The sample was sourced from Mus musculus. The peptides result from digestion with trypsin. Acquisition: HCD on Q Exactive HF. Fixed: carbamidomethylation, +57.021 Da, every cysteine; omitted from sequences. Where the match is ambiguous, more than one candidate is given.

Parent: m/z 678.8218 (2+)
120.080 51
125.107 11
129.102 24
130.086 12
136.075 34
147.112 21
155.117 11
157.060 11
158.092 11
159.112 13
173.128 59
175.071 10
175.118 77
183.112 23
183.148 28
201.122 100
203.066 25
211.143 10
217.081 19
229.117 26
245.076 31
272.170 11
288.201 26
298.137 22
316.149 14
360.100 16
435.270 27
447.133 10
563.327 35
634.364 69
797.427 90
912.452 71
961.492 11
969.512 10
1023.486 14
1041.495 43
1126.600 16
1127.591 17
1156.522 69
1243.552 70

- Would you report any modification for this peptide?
  No modification to report.

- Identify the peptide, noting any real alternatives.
  LSDEDYAQFIR
ID confidence: 99%
Close rivals: -

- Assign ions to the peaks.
  imm F	120.080
imm Y	136.075
y1-NH3	158.092
a2	173.128
internal SD-CO	175.071
y1	175.118
b2-H2O	183.112
b2	201.122
internal SD	203.066
internal DE-CO	217.081
internal DE	245.076
y2	288.201
b3-H2O	298.137
b3	316.149
internal DED	360.100
y3	435.270
internal SDED	447.133
y4	563.327
y5	634.364
y6	797.427
y7	912.452
y8-H2O	1023.486
y8	1041.495
y9	1156.522
y10	1243.552

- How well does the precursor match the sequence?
  We calculate m/z 678.8251, so the error is -4.9 ppm.

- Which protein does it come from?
  Small ribosomal subunit protein uS9m (Mrps9, Q9D7N3), residues 207 to 217.

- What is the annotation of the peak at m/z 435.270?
  Peak m/z 435.270 -> y3: the last 3 residues (FIR), charge 1+.